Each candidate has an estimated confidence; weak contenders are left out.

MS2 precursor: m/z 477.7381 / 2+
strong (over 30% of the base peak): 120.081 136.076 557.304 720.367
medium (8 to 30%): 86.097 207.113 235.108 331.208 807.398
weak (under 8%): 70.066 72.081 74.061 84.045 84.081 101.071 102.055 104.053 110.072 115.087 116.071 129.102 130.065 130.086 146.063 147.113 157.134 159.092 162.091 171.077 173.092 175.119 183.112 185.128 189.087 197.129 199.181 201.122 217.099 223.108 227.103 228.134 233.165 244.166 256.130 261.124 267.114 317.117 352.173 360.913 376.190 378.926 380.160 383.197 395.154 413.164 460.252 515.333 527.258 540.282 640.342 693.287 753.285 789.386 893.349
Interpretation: FSYPEGVR (prob. 99%)
Theoretical neutral mass: 953.4607 Da | Explained intensity: 76% | Cleavages seen: 6 of 7 | Neutral mass: 953.462 Da | Order not fixed by the main ion series: G6-V7
Matched peaks:
557.304,y5
136.076,immonium Y
120.081,immonium F
720.367,y6
207.113,a2
235.108,b2
807.398,y7
331.208,y3
175.119,y1
460.252,y4
72.081,immonium V
380.160,b3-H2O
70.066,immonium P
217.099,b2-H2O
540.282,y5-NH3
84.045,immonium E-H2O
102.055,immonium E
352.173,y6-NH3²⁺
227.103,int PE
261.124,int YP
789.386,y7-H2O

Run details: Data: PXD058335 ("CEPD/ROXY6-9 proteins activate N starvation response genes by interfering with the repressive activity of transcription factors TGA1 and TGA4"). The sample is from Arabidopsis thaliana. Recorded for this sample: strain: Col-0; material: root; treatment: biotin 150 µM, 1 h; extract: streptavidin pull-down of biotinylated proteins. Digestion was done with trypsin. The experiment used Q Exactive HF as its mass spectrometer. The software merged each recognised isotope cluster into one peak at charge 1.